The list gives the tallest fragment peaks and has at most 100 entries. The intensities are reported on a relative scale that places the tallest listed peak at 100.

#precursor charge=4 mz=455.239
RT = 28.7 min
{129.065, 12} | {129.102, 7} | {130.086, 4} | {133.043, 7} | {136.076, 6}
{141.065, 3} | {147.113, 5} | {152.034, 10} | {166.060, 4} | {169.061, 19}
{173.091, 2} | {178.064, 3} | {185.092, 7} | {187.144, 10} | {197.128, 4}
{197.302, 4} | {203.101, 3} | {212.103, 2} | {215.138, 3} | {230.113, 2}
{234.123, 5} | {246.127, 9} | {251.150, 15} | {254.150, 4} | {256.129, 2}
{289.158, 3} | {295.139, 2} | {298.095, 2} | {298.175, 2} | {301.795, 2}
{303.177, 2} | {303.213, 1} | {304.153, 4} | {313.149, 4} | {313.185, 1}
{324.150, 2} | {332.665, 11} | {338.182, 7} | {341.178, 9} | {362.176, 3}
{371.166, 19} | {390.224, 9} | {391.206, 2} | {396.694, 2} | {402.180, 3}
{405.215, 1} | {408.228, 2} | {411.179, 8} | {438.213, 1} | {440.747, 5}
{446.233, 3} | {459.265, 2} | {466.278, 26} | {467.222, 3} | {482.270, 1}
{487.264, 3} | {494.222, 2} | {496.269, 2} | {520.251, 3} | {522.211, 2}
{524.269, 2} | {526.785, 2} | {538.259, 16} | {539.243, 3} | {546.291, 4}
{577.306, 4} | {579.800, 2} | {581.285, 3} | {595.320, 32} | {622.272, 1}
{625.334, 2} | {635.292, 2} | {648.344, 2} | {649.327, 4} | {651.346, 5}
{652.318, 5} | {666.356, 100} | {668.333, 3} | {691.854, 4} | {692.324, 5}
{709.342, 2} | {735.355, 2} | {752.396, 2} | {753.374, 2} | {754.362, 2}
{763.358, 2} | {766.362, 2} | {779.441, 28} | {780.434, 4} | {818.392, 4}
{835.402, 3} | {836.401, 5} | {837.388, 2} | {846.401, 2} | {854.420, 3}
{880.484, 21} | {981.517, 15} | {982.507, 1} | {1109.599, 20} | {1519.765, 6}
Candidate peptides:
* GQLHC[Carbamidomethyl]IGATTLAEYRK: 0.99
Modified residues: carbamidomethylation on C5; Elemental formula: C78H128N24O24S; Theoretical neutral mass: 1816.9254 Da; Intensity explained: 68%; Backbone bonds with an ion: 13 of 15; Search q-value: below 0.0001; Precursor neutral mass: 1816.927 Da; Order taken from the database: G1-L3
Fragment assignments: 129.065 = internal GA | 129.102 = y1-H2O | 130.086 = y1-NH3 | 133.043 = C(cam) immonium | 136.076 = Y immonium | 147.113 = y1 | 169.061 = b2-NH3 | 173.091 = internal AT | 185.092 = internal TT-H2O | 187.144 = internal TL-CO | 197.128 = internal TL-H2O | 203.101 = internal TT | 212.103 = internal GAT-H2O | 215.138 = internal TL | 230.113 = internal GAT | 251.150 = internal LH | 289.158 = y4-H2O++ | 298.095 = internal HC[Carbamidomethyl] | 303.213 = y2 | 390.224 = y6++ | 402.180 = internal C[Carbamidomethyl]IGA | 408.228 = y11+++ | 411.179 = internal LHC[Carbamidomethyl] | 440.747 = y7++ | 466.278 = y3 | 482.270 = y8-H2O++ | 520.251 = b10++ | 526.785 = y9++ | 546.291 = y10-H2O++ | 577.306 = y4-H2O | 595.320 = y4 | 648.344 = y5-H2O | 649.327 = y5-NH3 | 666.356 = y5 | 691.854 = y12++ | 692.324 = b6-NH3 | 709.342 = b6 | 766.362 = b7 | 779.441 = y6 | 836.401 = b15++ | 837.388 = b8 | 880.484 = y7 | 981.517 = y8 | 1109.599 = y10 | 1519.765 = y13

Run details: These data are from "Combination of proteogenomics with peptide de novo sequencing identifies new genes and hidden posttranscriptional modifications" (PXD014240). Origin (species): Sordaria macrospora. Recorded for this sample: strain: R19027 (wild type); genotype: wild type; genome: PRJNA391581; material: mycelium; time: 7 days; medium: BMM liquid medium; method: trypsin digestion, pH 8. The digesting enzyme was trypsin.